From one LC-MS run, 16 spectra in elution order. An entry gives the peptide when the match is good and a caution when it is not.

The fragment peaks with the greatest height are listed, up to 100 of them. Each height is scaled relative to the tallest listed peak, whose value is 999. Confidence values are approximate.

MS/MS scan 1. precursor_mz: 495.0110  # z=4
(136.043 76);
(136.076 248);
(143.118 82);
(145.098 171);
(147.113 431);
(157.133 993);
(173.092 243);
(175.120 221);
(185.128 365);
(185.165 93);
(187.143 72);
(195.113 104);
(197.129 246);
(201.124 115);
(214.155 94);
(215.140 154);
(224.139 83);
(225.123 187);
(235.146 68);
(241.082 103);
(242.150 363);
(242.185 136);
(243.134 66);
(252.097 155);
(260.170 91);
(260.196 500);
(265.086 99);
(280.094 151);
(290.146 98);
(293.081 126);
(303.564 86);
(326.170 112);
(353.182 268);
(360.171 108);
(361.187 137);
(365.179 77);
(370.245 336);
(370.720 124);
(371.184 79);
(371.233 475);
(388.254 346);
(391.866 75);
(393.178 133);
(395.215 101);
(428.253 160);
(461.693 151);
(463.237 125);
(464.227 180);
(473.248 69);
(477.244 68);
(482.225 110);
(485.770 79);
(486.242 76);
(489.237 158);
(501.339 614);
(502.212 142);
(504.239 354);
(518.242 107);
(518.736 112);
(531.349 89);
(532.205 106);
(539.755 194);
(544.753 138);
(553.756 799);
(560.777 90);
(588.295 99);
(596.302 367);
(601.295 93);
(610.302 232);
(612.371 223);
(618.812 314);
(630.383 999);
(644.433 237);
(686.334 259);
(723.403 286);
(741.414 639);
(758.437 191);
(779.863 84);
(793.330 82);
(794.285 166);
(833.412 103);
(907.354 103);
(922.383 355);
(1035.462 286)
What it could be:
1. ALKDEEKM[Dioxidation]ELQEIQLK [90%]
Modified residues: dioxidation on M8
Calculated monoisotopic mass: 1976.0136 Da
Share of listed intensity explained: 54%
Measured neutral mass: 1976.015 Da
Peak annotations:
- 630.383: y5
- 157.133: a2
- 553.756: b9²⁺
- 741.414: y6-NH3
- 501.339: y4
- 260.196: y2
- 371.233: y3-NH3
- 147.113: y1
- 185.128: b2
- 242.150: int LQ
- 388.254: y3
- 370.245: y3-H2O
- 686.334: b6
- 610.302: b10²⁺
- 612.371: y5-H2O
- 758.437: y6
- 225.123: int EL-H2O
- 428.253: b4
- 489.237: b8²⁺
- 215.140: int EL-CO
- 502.212: int KDEE
- 544.753: b9-H2O²⁺
- 242.185: y2-H2O
- 293.081: int M[Dioxidation]E
- 370.720: y6-H2O²⁺
- 265.086: int M[Dioxidation]E-CO
- 214.155: int LQ-CO
- 601.295: b10-H2O²⁺
- 243.134: int EL

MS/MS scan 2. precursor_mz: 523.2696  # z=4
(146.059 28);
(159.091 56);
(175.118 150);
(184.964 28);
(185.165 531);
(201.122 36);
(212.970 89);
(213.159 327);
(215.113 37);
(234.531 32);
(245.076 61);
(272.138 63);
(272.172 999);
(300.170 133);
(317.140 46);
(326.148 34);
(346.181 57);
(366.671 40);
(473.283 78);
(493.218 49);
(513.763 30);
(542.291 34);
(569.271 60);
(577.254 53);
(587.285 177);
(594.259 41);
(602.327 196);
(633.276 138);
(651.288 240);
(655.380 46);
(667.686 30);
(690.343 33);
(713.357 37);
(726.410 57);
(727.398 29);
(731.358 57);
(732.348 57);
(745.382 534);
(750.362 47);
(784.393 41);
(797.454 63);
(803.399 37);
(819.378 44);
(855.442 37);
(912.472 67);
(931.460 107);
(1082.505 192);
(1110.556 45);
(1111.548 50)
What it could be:
1. IVAN[Deamidated]GKGILAADESVGTM[Oxidation]GNR [90%]
Modified residues: deamidation on N4 and oxidation on M18
Calculated monoisotopic mass: 2089.0474 Da
Share of listed intensity explained: 37%
Protein match: Fructose-bisphosphate aldolase B (ALDOB, Q3T0S5)
Measured neutral mass: 2089.049 Da
Peak annotations:
- 185.165: a2
- 213.159: b2
- 651.288: y6
- 587.285: y6-CH4SO
- 175.118: y1
- 633.276: y6-H2O
- 272.138: y2-NH3
- 346.181: y3
- 732.348: y7-H2O
- 493.218: y4
- 750.362: y7
- 317.140: y6-H2O²⁺
- 819.378: y8-H2O
- 594.259: y5
- 366.671: y7-H2O²⁺
- 326.148: y6²⁺

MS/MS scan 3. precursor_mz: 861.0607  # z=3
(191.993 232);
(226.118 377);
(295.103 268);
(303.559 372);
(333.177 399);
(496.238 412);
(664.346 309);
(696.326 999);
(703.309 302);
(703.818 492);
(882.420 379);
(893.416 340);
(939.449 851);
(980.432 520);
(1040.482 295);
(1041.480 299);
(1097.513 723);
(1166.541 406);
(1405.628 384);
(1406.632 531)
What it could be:
1. KFM[Oxidation]IQGGDFSNQNGTGGESIYGEK with an M+1 precursor [80%]
2. KFM[Oxidation]IQGGDFSNQN[Deamidated]GTGGESIYGEK [5%]
3. anything else [15%]
Measured neutral mass: 2580.160 Da (M+1 peak)
Peak annotations, taking the likeliest candidate:
- 939.449: y9
- 1097.513: y11
- 496.238: y4
- 333.177: y3
- 882.420: y8
- 893.416: b8
- 664.346: b5
- 1041.480: b9+i
- 1040.482: b9

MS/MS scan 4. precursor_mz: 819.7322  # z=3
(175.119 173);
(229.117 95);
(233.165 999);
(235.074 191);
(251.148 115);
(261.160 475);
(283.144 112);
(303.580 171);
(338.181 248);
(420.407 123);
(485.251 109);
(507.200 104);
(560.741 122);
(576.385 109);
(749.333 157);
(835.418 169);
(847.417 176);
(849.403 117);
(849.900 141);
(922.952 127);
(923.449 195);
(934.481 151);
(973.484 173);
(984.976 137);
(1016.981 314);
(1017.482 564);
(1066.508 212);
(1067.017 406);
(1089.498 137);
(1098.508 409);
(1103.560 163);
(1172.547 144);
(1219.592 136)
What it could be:
1. LFYSTFATEDRKEGM[Oxidation]AAFVEK with an M+1 precursor [90%]
Modified residues: oxidation on M15
Calculated monoisotopic mass: 2455.1730 Da
Share of listed intensity explained: 51%
Protein match: Enoyl-CoA hydratase, mitochondrial (ECHS1, Q58DM8)
Measured neutral mass: 2456.175 Da (M+1 peak)
Peak annotations:
- 233.165: a2
- 1017.482: y18²⁺+i
- 261.160: b2
- 1098.508: y19²⁺
- 1016.981: y18²⁺
- 923.449: y16²⁺+i
- 973.484: y17²⁺
- 849.900: y15²⁺+i
- 1089.498: y19-H2O²⁺
- 922.952: y16²⁺
- 849.403: y15²⁺

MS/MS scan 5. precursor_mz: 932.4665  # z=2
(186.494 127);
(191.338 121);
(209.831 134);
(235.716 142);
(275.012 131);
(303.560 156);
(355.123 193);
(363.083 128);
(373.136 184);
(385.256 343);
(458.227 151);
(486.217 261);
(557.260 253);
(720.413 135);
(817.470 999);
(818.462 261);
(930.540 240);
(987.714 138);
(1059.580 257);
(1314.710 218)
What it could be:
1. [Formyl]-AASDIAM[Oxidation]TELPPTHPIR [90%]
Modified residues: formylation on the N-terminus and oxidation on M7
Calculated monoisotopic mass: 1862.9196 Da
Share of listed intensity explained: 71%
Protein match: 14-3-3 protein epsilon (YWHAE, P62261)
Measured neutral mass: 1862.918 Da
Peak annotations:
- 817.470: y7
- 385.256: y3
- 486.217: b5
- 1059.580: y9
- 557.260: b6
- 930.540: y8
- 1314.710: y12-CH4SO
- 355.123: b4-H2O
- 373.136: b4
- 458.227: a5
- 720.413: y6

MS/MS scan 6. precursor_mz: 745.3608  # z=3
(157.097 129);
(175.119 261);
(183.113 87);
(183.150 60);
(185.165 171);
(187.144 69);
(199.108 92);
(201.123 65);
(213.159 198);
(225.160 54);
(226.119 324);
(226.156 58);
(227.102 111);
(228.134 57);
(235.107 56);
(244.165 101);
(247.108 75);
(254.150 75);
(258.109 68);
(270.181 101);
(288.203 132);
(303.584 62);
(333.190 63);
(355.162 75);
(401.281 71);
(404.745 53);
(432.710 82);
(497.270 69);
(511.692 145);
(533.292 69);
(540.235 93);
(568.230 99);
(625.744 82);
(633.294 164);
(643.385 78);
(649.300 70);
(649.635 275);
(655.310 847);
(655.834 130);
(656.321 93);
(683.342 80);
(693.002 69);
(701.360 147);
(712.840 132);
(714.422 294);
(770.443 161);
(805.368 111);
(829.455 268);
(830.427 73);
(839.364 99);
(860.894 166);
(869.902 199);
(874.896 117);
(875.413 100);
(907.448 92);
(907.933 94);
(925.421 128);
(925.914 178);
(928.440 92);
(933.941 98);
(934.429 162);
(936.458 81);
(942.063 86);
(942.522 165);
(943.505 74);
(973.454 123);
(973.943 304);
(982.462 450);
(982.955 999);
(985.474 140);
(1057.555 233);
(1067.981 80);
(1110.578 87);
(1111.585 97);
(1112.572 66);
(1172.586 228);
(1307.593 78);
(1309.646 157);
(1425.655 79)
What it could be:
1. VGIPQ[Deamidated]ENADHDDLDANQLLR [90%]
2. VGIPQENADHDDLDANQLLR with an M+1 precursor [5%]
Modified residues: deamidation on Q5
Calculated monoisotopic mass: 2233.0611 Da
Share of listed intensity explained: 40%
Protein match: DAB adaptor protein 2 (DAB2, F1N371)
Measured neutral mass: 2233.061 Da
Peak annotations, taking the likeliest candidate:
- 982.955: y17²⁺
- 973.943: b18²⁺
- 714.422: y6
- 829.455: y7
- 175.119: y1
- 1057.555: y9
- 1172.586: y10
- 869.902: y15²⁺
- 925.914: y16-NH3²⁺
- 860.894: y15-H2O²⁺
- 942.522: y8
- 934.429: y16²⁺
- 1309.646: y11
- 712.840: y12²⁺
- 288.203: y2
- 157.097: b2
- 925.421: b9
- 805.368: y14²⁺
- 270.181: b3
- 643.385: y5
- 401.281: y3

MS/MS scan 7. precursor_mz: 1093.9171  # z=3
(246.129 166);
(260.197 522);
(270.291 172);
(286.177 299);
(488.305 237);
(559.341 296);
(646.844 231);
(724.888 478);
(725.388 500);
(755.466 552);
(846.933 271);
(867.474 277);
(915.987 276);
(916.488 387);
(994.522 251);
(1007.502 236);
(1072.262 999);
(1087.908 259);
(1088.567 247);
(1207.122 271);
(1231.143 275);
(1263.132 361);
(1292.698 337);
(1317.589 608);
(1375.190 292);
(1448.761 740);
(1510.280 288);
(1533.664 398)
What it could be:
1. SVVLMSHLGRPDGVPM[Oxidation]PDKYSLQ[Deamidated]PVAVELK [70%]
2. SVVLMSHLGRPDGVPM[Oxidation]PDKYSLQPVAVELK with an M+1 precursor [20%]
Measured neutral mass: 3278.729 Da
Peak annotations, taking the likeliest candidate:
- 1448.761: b14
- 755.466: y7
- 260.197: y2
- 725.388: b14²⁺+i
- 724.888: b14²⁺
- 916.488: y16²⁺
- 1263.132: b23²⁺
- 286.177: b3
- 559.341: y5
- 867.474: b8
- 1207.122: y22²⁺
- 846.933: b16²⁺
- 1087.908: parent-H2O³⁺
- 994.522: y18²⁺
- 488.305: y4
- 646.844: b12²⁺

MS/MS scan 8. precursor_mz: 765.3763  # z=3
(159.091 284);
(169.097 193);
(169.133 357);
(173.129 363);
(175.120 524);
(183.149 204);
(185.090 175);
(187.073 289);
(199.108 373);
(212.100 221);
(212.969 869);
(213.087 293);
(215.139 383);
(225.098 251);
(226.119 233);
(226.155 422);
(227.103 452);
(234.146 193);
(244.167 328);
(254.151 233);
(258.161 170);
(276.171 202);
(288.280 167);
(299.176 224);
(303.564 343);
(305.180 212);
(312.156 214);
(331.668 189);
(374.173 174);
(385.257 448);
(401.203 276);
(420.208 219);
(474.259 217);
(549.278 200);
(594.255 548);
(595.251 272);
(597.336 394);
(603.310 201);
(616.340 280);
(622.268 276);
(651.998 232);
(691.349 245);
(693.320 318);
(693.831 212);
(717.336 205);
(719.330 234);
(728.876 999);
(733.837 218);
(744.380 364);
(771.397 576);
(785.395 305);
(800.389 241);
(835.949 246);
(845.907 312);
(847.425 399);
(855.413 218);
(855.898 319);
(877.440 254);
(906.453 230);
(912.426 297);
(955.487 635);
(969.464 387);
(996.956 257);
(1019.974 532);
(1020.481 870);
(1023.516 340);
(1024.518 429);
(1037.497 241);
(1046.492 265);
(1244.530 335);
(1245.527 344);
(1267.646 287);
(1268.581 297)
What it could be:
1. GPVTDLAFSHDGAFLAVC[Propionamide]DASK with an M+2 precursor [90%]
Modified residues: propionamide on C18
Calculated monoisotopic mass: 2291.0892 Da
Share of listed intensity explained: 26%
Protein match: WD repeat-containing protein 1 (WDR1, Q2KJH4)
Measured neutral mass: 2293.107 Da (M+2 peak)
Peak annotations:
- 1020.481: y19²⁺+i
- 594.255: y5
- 1019.974: y19²⁺
- 1024.518: y9
- 226.155: a3
- 969.464: y18²⁺
- 693.320: y6
- 1268.581: b13
- 401.203: int TDLA
- 877.440: y8
- 800.389: b16²⁺
- 254.151: b3
- 420.208: y4
- 855.413: y16²⁺
- 305.180: y3
- 693.831: y13-H2O²⁺
- 234.146: y2
- 374.173: y7-NH3²⁺

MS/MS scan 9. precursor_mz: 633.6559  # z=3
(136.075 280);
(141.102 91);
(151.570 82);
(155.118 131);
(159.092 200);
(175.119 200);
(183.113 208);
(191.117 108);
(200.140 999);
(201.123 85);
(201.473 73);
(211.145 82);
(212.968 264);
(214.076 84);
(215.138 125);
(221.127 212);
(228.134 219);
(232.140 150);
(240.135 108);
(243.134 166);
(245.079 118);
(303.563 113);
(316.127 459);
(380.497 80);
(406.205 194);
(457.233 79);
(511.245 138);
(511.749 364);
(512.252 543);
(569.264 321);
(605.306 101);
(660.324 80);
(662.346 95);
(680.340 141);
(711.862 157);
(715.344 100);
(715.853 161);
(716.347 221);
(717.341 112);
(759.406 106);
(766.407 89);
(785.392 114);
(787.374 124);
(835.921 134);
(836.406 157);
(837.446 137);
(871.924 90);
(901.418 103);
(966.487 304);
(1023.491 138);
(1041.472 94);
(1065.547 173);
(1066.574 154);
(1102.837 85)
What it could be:
1. NITFDELVEAYKEQAK with an M+1 precursor [90%]
Modified residues: none
Calculated monoisotopic mass: 1896.9469 Da
Share of listed intensity explained: 28%
Protein match: Methionine synthase (MTR, Q4JIJ3)
Measured neutral mass: 1897.946 Da (M+1 peak)
Peak annotations:
- 200.140: a2
- 966.487: y8
- 136.075: immonium Y
- 228.134: b2
- 1065.547: y9
- 711.862: y12²⁺
- 837.446: y7
- 835.921: y14²⁺
- 785.392: y13²⁺
- 766.407: y6
- 201.123: y2-NH3

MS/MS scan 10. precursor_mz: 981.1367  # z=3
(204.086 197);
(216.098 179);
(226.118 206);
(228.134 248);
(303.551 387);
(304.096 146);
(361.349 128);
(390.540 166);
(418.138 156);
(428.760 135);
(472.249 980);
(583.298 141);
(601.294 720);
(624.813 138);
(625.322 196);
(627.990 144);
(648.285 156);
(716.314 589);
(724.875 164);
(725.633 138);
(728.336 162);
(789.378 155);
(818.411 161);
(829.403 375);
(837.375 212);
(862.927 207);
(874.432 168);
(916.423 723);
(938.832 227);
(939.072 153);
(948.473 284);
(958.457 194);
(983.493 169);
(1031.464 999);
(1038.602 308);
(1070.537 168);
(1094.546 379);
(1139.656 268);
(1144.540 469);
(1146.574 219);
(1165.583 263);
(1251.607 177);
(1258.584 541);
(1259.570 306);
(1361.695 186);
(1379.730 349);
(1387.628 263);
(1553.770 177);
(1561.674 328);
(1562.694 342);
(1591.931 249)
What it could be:
1. YPNKYESVIATLC[Propionamide]ENLDSLDEPEAR with an M+1 precursor [99%]
Modified residues: propionamide on C13
Calculated monoisotopic mass: 2939.3859 Da
Share of listed intensity explained: 56%
Protein match: AP complex subunit beta (AP1B1, A0AAA9T8P4)
Measured neutral mass: 2940.388 Da (M+1 peak)
Peak annotations:
- 1031.464: y9
- 472.249: y4
- 916.423: y8
- 601.294: y5
- 716.314: y6
- 1258.584: y11
- 1144.540: y10
- 1094.546: b9
- 829.403: y7
- 1379.730: b12
- 1561.674: y13
- 1165.583: b10
- 1387.628: y12
- 228.134: int NL
- 1361.695: b12-H2O
- 1553.770: b13
- 418.138: int C[Propionamide]EN
- 304.096: int C[Propionamide]E
- 583.298: b10²⁺
- 624.813: b11-H2O²⁺

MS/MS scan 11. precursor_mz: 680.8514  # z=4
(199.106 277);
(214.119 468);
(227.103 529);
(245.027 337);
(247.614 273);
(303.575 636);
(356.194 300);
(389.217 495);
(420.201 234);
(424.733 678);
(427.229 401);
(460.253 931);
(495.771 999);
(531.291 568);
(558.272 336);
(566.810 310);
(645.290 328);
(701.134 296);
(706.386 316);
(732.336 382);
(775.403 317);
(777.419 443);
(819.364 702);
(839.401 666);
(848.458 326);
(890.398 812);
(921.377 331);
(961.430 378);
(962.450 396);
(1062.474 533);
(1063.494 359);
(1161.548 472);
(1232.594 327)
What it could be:
1. HLLPTSGAAAAAAAAAAAAVTAASSSYYGR with an M+1 precursor [99%]
Modified residues: none
Calculated monoisotopic mass: 2718.3725 Da
Share of listed intensity explained: 67%
Protein match: RNA-binding protein 4 (RBM4, Q3MHX3)
Measured neutral mass: 2719.376 Da (M+1 peak)
Peak annotations:
- 495.771: b11²⁺
- 460.253: b10²⁺
- 890.398: y8
- 819.364: y7
- 424.733: b9²⁺
- 531.291: b12²⁺
- 1062.474: y10
- 389.217: b8²⁺
- 1161.548: y11
- 214.119: int AAA
- 777.419: b8
- 732.336: y6
- 961.430: y9
- 558.272: y4
- 645.290: y5
- 1232.594: y12
- 848.458: b9
- 706.386: b7
- 566.810: b13²⁺
- 199.106: int PT

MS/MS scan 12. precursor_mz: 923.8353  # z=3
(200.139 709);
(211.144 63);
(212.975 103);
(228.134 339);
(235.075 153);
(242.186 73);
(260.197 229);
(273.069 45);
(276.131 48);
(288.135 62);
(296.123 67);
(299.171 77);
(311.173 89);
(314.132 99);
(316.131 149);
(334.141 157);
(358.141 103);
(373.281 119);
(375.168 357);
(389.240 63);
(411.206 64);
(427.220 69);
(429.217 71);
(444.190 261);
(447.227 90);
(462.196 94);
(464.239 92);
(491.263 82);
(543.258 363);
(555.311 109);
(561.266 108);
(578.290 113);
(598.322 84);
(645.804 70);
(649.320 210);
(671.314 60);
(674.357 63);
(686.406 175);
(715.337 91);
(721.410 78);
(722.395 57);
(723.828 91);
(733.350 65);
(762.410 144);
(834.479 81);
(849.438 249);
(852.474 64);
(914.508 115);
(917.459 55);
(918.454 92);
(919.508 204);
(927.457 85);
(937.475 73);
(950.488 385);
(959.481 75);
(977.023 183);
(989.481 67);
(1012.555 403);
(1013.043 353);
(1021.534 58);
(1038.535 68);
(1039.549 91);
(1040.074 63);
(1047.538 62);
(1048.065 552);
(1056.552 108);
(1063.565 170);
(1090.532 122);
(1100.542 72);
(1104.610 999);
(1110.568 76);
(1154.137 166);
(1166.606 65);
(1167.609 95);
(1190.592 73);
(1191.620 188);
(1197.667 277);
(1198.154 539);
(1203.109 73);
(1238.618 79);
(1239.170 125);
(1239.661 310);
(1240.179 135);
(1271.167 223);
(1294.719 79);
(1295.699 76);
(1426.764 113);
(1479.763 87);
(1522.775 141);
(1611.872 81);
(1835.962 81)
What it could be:
1. NIM[Oxidation]SVLAADNLLAGLRGEPMPSELKL with an M+1 precursor [90%]
Modified residues: oxidation on M3
Calculated monoisotopic mass: 2767.4612 Da
Share of listed intensity explained: 56%
Protein match: Glyoxylate reductase/hydroxypyruvate reductase (GRHPR, F1MB84)
Measured neutral mass: 2768.484 Da (M+1 peak)
Peak annotations:
- 1104.610: y21²⁺
- 200.139: a2
- 1048.065: y20²⁺
- 1012.555: y19²⁺
- 543.258: b5-H2O
- 375.168: b3
- 228.134: b2
- 1239.661: y11-NH3
- 1197.667: y23²⁺
- 444.190: b4-H2O
- 260.197: y2
- 1271.167: y24²⁺
- 919.508: y17²⁺
- 977.023: y18²⁺
- 686.406: y6
- 1154.137: y22²⁺
- 334.141: int M[Oxidation]SV
- 235.075: int M[Oxidation]S
- 316.131: int MPS
- 1239.170: y24-CH4SO²⁺
- 373.281: y3
- 914.508: y8
- 1426.764: y13
- 555.311: int PSELK
- 561.266: b5
- 358.141: b3-NH3
- 314.132: int PSE
- 462.196: b4
- 1039.549: y20-NH3²⁺
- 447.227: int IM[Oxidation]SV
- 311.173: b3-CH4SO
- 242.186: y2-H2O
- 427.220: int PSEL
- 296.123: int PSE-H2O
- 674.357: b6

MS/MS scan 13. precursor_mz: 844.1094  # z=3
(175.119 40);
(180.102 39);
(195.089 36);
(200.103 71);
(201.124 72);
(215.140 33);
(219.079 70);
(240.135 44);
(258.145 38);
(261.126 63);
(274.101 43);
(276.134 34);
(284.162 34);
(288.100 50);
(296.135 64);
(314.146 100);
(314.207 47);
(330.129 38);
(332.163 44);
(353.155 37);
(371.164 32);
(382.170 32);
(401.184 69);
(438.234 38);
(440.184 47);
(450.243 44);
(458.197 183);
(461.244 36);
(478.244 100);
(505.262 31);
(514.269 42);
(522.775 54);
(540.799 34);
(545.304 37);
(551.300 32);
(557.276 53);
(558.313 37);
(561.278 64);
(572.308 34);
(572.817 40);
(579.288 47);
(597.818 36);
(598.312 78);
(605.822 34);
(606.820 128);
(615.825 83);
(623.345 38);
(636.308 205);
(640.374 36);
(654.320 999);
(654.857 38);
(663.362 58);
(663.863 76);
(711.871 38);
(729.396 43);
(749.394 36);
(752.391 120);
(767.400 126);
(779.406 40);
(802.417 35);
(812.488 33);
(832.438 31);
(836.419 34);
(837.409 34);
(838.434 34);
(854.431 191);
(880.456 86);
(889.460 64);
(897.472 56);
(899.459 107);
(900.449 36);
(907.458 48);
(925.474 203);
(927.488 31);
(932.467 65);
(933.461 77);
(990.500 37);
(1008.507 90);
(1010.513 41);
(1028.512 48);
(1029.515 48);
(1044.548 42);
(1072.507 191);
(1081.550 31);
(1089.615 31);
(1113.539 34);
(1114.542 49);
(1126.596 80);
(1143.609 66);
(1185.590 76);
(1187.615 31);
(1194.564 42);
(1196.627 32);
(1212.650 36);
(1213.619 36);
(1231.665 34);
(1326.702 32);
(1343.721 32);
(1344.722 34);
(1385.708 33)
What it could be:
1. QAAQKLEQFVSLLM[Oxidation]ASIPVSGHTG with an M+2 precursor [99%]
Modified residues: oxidation on M14
Calculated monoisotopic mass: 2527.3105 Da
Share of listed intensity explained: 68%
Measured neutral mass: 2529.306 Da (M+2 peak)
Peak annotations:
- 654.320: y7
- 636.308: y7-H2O
- 925.474: y10
- 854.431: y9
- 1072.507: y11
- 458.197: y5
- 606.820: b11-H2O²⁺
- 767.400: y8
- 752.391: b7-NH3
- 314.146: y3
- 1008.507: y11-CH4SO
- 880.456: y17²⁺
- 615.825: b11²⁺
- 1126.596: b10-NH3
- 1185.590: y12
- 663.863: b12-NH3²⁺
- 201.124: int SL
- 200.103: b2
- 219.079: int M[Oxidation]A
- 1143.609: b10
- 296.135: y3-H2O
- 261.126: int LM[Oxidation]
- 663.362: b12-H2O²⁺
- 897.472: b8
- 522.775: b9²⁺
- 557.276: y6
- 907.458: y10-H2O
- 440.184: y5-H2O
- 579.288: int PVSGHT
- 314.207: int SLL
- 332.163: int LM[Oxidation]A
- 514.269: b9-NH3²⁺
- 1044.548: b9
- 623.345: b6-NH3
- 353.155: y4-H2O
- 640.374: b6
- 749.394: y8-H2O
- 195.089: int GH
- 1212.650: b11-H2O
- 461.244: int SLLM[Oxidation]
- 1213.619: b11-NH3
- 802.417: b14²⁺
- 836.419: y9-H2O
- 276.134: int QF
- 1344.722: b12+i
- 572.308: b10²⁺
- 1385.708: y14
- 382.170: b4-NH3
- 371.164: y4
- 1343.721: b12
- 1326.702: b12-NH3

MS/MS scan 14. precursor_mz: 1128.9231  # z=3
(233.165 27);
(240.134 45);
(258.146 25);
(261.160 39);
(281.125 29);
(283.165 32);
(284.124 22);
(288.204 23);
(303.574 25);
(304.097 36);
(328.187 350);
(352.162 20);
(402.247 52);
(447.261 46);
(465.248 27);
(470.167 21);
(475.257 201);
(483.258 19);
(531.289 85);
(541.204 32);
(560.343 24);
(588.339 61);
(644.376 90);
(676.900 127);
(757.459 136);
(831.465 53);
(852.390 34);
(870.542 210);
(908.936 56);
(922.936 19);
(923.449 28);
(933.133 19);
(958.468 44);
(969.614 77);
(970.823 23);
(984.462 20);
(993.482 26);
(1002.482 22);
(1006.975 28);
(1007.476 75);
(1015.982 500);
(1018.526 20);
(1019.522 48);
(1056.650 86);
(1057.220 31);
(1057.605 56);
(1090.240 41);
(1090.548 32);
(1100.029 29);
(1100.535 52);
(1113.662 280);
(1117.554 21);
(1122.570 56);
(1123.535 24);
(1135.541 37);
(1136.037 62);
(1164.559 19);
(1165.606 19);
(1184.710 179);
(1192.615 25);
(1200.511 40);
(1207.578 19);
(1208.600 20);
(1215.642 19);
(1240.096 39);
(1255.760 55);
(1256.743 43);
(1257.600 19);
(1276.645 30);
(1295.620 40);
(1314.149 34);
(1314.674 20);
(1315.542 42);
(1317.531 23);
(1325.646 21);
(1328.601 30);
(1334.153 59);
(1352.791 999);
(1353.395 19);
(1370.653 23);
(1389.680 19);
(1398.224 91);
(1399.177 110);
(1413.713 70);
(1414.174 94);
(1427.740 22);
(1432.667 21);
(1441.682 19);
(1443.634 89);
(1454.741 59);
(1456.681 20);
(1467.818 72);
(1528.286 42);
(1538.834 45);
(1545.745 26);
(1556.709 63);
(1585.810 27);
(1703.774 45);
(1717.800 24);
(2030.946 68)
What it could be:
1. DVLFLKDCVGPEVEKACADPAAGSVILLENLR [99%]
Modified residues: none
Calculated monoisotopic mass: 3383.7469 Da
Share of listed intensity explained: 52%
Measured neutral mass: 3383.747 Da
Peak annotations:
- 1352.791: y13
- 328.187: b3
- 1113.662: y10
- 870.542: y7
- 475.257: b4
- 1184.710: y11
- 757.459: y6
- 676.900: y13²⁺
- 644.376: y5
- 1056.650: y9
- 531.289: y4
- 969.614: y8
- 1467.818: y14
- 588.339: b5
- 831.465: b7
- 402.247: y3
- 447.261: a4
- 240.134: int PAA
- 261.160: int LF
- 1090.548: b10
- 233.165: int LF-CO
- 258.146: int EK
- 560.343: a5
- 288.204: y2
- 1427.740: b28²⁺
- 284.124: int GPE
- 1314.674: b26²⁺
- 483.258: int PAAGSV

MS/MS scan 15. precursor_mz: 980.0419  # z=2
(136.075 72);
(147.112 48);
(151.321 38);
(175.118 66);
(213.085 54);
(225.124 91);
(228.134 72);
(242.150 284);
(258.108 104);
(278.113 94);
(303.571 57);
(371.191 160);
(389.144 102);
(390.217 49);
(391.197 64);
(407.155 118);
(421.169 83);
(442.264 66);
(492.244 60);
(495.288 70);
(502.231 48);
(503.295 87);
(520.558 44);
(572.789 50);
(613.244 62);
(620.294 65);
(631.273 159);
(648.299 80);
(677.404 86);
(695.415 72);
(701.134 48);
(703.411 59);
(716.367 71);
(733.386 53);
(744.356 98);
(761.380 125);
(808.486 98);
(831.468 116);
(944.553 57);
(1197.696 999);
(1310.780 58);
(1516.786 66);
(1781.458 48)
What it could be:
1. LQEYNIPGVIQSIIGWK with an M+1 precursor [99%]
Modified residues: none
Calculated monoisotopic mass: 1957.0673 Da
Share of listed intensity explained: 77%
Protein match: Phosphatidate cytidylyltransferase 2 (CDS2, A0JNC1)
Measured neutral mass: 1958.069 Da (M+1 peak)
Peak annotations:
- 1197.696: y11
- 242.150: b2
- 371.191: b3
- 631.273: b5-NH3
- 761.380: b6
- 407.155: int EYN
- 831.468: y7
- 258.108: int QE
- 389.144: int EYN-H2O
- 744.356: b6-NH3
- 278.113: int YN
- 225.124: b2-NH3
- 503.295: y4
- 421.169: int QEY
- 648.299: b5
- 228.134: int NI
- 136.075: immonium Y
- 495.288: int PGVIQ
- 442.264: int IQSI
- 391.197: int YNI
- 703.411: y6
- 1310.780: y12
- 944.553: y8
- 733.386: a6
- 390.217: y3
- 147.112: y1

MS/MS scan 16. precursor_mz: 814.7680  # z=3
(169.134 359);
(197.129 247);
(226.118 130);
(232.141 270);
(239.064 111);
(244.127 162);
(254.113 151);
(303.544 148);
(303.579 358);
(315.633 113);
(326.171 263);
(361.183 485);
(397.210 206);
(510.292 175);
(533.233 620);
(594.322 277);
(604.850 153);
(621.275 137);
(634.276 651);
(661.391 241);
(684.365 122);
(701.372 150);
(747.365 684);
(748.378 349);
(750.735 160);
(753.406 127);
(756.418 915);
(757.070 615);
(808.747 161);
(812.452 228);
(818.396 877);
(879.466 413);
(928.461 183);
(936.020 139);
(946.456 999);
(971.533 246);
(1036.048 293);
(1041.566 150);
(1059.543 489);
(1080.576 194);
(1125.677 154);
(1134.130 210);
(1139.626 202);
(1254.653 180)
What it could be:
1. SSPVEALKDLVDKLQALTGDEGR with an M+1 precursor [99%]
Modified residues: none
Calculated monoisotopic mass: 2440.2809 Da
Share of listed intensity explained: 70%
Protein match: Anamorsin (CIAPIN1, Q5EAC7)
Measured neutral mass: 2441.282 Da (M+1 peak)
Peak annotations:
- 946.456: y9
- 818.396: y8
- 747.365: y7
- 634.276: y6
- 533.233: y5
- 1059.543: y10
- 361.183: y3
- 879.466: y16²⁺
- 169.134: int PV-CO
- 1036.048: y19²⁺
- 594.322: y11²⁺
- 232.141: y2
- 326.171: int PVE
- 197.129: int PV
- 971.533: y18²⁺
- 812.452: b8
- 1134.130: y21²⁺
- 397.210: int PVEA
- 1139.626: b11
- 928.461: y9-H2O
- 1254.653: b12
- 510.292: int PVEAL
- 244.127: a3
- 808.747: parent-NH3³⁺
- 254.113: b3-H2O
- 701.372: y13²⁺
- 936.020: y17²⁺
- 684.365: b7

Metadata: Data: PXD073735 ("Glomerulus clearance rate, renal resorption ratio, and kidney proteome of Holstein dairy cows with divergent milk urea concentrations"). The sample was sourced from Bos taurus. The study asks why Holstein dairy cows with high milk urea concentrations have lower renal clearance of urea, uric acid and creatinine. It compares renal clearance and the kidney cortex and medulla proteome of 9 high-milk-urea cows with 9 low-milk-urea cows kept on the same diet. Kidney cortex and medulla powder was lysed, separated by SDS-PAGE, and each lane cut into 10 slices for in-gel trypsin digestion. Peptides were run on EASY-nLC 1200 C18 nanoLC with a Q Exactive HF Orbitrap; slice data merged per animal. Experimental condition: strain: German Holstein; material: kidney cortex and medulla; medium: total mixed ration, 15% crude protein. Enzyme: trypsin. Data acquired on Q Exactive HF.